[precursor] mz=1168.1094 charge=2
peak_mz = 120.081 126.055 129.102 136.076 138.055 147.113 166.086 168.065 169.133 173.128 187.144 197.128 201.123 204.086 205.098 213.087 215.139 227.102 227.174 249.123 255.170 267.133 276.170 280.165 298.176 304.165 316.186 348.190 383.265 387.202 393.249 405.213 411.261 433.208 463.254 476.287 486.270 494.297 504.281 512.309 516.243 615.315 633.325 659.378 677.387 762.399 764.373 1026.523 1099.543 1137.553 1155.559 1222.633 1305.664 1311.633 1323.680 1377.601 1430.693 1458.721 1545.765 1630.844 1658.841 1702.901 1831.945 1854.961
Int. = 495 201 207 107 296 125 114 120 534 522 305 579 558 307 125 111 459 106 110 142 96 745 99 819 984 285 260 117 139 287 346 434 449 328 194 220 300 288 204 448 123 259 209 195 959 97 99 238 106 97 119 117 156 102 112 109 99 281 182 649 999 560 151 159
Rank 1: TVFGVEPDLTREGGSIPVTLTF - 0.99
Theoretical neutral mass: 2334.2107 Da
Precursor mass error: -2.8 ppm
Backbone bonds with an ion: 11 of 21
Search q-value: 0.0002
Protein match: Cytosolic non-specific dipeptidase (CNDP2, Q96KP4)
Residues: 403-424
Protein's organism: Homo sapiens
Measured neutral mass: 2334.204 Da
Specificity: one end was not made by the enzyme
Order not fixed by the main ion series: T1-V2, P7-G14, P17-V18, T19-L20
Ions assigned: 166.086 is y1 | 267.133 is y2 | 677.387 is y6 | 1702.901 is y16 | 1831.945 is y17 | 201.123 is b2 | 348.190 is b3 | 405.213 is b4 | 504.281 is b5 | 633.325 is b6 | 1458.721 is b14 | 1545.765 is b15 | 1658.841 is b16 | 1854.961 is b18 | 249.123 is y2-H2O | 463.254 is y4-H2O | 659.378 is y6-H2O | 387.202 is b4-H2O | 486.270 is b5-H2O | 615.315 is b6-H2O | 764.373 is b15-H2O++ | 173.128 is a2 | 476.287 is a5 | 1630.844 is a16 | 169.133 is int. PV-CO | 187.144 is int. LT-CO | 197.128 is int. PV | 205.098 is int. FG | 213.087 is int. PD | 215.139 is int. LT | 227.102 is int. EP | 280.165 is int. SIP-H2O | 298.176 is int. SIP | 304.165 is int. VFG | 316.186 is int. TLT | 411.261 is int. IPVT | 433.208 is int. FGVE | 512.309 is int. PVTLT | 120.081 is immonium F

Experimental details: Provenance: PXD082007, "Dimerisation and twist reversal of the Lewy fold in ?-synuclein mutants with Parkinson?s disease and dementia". Sample organism: Homo sapiens. Sample details: material: brain; extract: sarkosyl-insoluble fraction; method: label-free LC-MS/MS, Q Exactive Plus. Peptides were produced with trypsin as the protease. The data were collected using HCD fragmentation.